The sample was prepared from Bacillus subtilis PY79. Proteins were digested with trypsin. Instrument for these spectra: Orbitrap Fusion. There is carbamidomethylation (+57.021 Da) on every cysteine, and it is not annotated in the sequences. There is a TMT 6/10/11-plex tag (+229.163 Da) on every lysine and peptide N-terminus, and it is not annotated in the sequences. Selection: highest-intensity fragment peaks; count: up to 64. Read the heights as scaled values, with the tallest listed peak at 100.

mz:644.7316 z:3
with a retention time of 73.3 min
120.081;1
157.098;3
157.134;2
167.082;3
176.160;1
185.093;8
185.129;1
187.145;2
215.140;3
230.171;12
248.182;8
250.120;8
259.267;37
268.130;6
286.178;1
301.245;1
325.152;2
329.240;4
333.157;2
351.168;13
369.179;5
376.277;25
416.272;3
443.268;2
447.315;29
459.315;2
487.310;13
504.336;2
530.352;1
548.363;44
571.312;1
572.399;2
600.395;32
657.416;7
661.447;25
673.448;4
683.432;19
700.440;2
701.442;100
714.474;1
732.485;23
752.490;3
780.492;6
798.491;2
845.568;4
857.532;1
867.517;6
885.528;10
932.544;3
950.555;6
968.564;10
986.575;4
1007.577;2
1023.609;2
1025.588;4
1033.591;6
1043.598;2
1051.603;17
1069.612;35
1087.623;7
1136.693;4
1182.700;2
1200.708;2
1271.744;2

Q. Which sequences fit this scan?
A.
#1 VSALTPSTTLAITAK	almost certain

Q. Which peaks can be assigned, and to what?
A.
int. PS-CO: 157.098
int. AL-CO: 157.134
int. PS-H2O: 167.082
int. PS: 185.093
int. AL: 185.129
int. LT-CO: 187.145
int. LT: 215.140
cleaved tag: 230.171
int. ALT: 286.178
a(1)+: 301.245
b(1)+: 329.240
y(1)+: 376.277
b(2)+: 416.272
y(2)+: 447.315
a(3)+: 459.315
b(3)+: 487.310
y(3)-H2O+: 530.352
y(3)+: 548.363
int. PSTTLA: 571.312
a(4)+: 572.399
b(4)+: 600.395
y(4)+: 661.447
a(5)+: 673.448
b(5)-H2O+: 683.432
b(5)+: 701.442
y(5)-H2O+: 714.474
y(5)+: 732.485
b(6)-H2O+: 780.492
b(6)+: 798.491
y(6)+: 845.568
a(7)+: 857.532
b(7)-H2O+: 867.517
b(7)+: 885.528
b(8)-H2O+: 968.564
b(8)+: 986.575
b(9)-H2O+: 1069.612
b(9)+: 1087.623
b(10)-H2O+: 1182.700
b(10)+: 1200.708
b(11)+: 1271.744

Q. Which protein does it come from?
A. Aspartate aminotransferase (aspB, P53001), residues 7 to 21.

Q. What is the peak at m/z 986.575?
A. m/z 986.575 is labelled b(8)+, which refers to the first 8 residues (VSALTPST), charge 1+.